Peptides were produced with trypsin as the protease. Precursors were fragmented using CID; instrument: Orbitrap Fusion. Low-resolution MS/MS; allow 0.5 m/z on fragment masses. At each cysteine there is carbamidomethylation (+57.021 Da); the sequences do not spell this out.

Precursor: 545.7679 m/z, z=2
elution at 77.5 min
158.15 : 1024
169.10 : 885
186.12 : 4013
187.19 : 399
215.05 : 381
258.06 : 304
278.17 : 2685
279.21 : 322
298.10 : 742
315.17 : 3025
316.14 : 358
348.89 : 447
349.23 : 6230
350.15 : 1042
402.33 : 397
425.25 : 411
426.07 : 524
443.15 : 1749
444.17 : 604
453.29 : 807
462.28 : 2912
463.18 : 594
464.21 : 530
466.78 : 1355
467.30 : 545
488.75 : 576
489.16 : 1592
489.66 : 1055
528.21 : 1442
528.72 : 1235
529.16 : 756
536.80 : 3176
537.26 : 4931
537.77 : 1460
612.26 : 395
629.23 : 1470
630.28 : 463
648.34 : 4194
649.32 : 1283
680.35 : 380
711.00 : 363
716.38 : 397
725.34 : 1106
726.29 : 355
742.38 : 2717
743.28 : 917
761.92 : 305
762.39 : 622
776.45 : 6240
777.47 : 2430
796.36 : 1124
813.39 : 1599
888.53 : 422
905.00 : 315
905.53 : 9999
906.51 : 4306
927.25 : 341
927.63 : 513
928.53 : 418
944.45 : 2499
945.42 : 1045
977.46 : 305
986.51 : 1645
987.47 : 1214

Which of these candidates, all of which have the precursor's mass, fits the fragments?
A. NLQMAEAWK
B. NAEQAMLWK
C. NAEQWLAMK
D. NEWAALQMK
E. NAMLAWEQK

The answer is C, NAEQWLAMK.

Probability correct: 99%
Peak identities:
y2	278.17
y3	349.23
y4	462.28
y5	648.34
y6	776.45
y7	905.53
y7++	453.29
y8++	488.75
b2	186.12
b3	315.17
b4	443.15
b5	629.23
b6	742.38
b7	813.39
b8	944.45
y7-NH3	888.53
b2-NH3	169.10
b3-NH3	298.10
b4-H2O	425.25
b5-NH3	612.26
b6-NH3	725.34
b7-NH3	796.36
a2	158.15
p-H2O++	537.26
y3 13C	350.15
b4 13C	444.17
y4 13C	463.18
b5 13C	630.28
y5 13C	649.32
b6-NH3 13C	726.29
b6 13C	743.28
y6 13C	777.47
y7 13C	906.51
b8 13C	945.42